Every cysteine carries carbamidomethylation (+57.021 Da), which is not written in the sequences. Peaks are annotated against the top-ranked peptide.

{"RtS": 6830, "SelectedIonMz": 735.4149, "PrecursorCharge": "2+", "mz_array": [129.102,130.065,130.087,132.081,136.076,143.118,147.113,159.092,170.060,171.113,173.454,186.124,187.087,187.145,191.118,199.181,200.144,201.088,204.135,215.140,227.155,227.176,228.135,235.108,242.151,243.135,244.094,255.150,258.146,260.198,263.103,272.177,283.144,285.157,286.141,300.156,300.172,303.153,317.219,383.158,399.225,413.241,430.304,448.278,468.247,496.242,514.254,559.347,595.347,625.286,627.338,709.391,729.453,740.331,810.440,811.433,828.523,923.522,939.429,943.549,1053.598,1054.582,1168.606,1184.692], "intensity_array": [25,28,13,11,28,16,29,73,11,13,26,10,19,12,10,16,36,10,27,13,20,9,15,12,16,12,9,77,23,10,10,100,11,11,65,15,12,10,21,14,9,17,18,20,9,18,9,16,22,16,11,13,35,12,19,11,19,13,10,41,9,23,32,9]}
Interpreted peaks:
- 147.11: y1
- 204.14: y2
- 317.22: y3
- 430.30: y4
- 559.35: y5
- 729.45: y7
- 828.52: y8
- 943.55: y9
- 1184.69: y11
- 286.14: b3
- 399.23: b4
- 129.10: y1-H2O
- 130.09: y1-NH3
- 186.12: y2-H2O
- 1053.60: y10-H2O
- 1054.58: y10-NH3
- 625.29: b6-NH3
- 258.15: a3
- 300.16: GLE internal
- 413.24: GLEL internal
Match: DGILQN[Deamidated]VGLELLGK - 0.99
Modifications: deamidation on N6; Formula: C65H112N16O22; Share of listed intensity explained: 34%; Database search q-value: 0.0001; Organism: Fusobacterium nucleatum; Observed mass: 1468.815 Da

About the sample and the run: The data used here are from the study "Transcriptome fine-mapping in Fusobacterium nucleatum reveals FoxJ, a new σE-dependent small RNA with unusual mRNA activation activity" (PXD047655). Material from Fusobacterium nucleatum subsp. nucleatum ATCC 23726 was analysed. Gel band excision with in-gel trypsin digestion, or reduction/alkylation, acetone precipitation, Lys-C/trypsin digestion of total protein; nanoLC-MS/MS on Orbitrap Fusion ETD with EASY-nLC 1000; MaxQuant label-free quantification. Experimental condition: strain: ATCC 23726; material: cells; genome: NZ_CP028109.1. Enzyme: trypsin. Spectra from Orbitrap Fusion, fragmentation method HCD.